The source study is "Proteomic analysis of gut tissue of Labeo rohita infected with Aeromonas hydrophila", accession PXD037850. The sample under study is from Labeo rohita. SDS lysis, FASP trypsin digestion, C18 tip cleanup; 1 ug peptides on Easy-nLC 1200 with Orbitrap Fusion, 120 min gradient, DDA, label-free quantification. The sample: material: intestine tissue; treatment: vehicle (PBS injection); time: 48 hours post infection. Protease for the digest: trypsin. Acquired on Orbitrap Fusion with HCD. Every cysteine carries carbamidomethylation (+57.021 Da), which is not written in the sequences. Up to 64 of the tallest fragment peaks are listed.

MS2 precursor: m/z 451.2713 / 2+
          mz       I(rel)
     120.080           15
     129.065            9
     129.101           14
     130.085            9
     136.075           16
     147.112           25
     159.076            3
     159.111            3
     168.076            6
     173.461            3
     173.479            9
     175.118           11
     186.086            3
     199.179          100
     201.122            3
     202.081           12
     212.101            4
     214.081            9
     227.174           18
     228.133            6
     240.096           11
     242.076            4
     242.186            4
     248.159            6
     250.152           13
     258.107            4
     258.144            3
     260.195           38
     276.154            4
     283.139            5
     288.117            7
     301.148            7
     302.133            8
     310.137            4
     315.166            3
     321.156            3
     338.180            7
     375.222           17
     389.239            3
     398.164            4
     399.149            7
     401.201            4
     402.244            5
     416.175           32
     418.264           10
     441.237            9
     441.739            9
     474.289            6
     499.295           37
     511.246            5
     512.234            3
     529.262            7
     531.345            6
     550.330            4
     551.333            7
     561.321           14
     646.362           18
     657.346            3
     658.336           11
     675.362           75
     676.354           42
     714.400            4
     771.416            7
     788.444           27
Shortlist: {"IINSVDIK": "secure, 99%"}
Modifications: none | Calculated mass: 900.5280 Da | Mass error: +0.0 ppm | Matched intensity: 56% | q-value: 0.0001 | Taxon: Labeo rohita | Order not shown by the fragments: none
Peak labels: {"147.112": "y1", "260.195": "y2", "375.222": "y3", "474.289": "y4", "561.321": "y5", "675.362": "y6", "788.444": "y7", "227.174": "b2", "129.101": "y1-H2O", "130.085": "y1-NH3", "242.186": "y2-H2O", "657.346": "y6-H2O", "658.336": "y6-NH3", "771.416": "y7-NH3", "199.179": "a2", "202.081": "NS internal", "228.133": "IN internal", "283.139": "NSV-H2O internal", "301.148": "NSV internal", "302.133": "SVD internal", "315.166": "INS internal", "416.175": "NSVD internal"}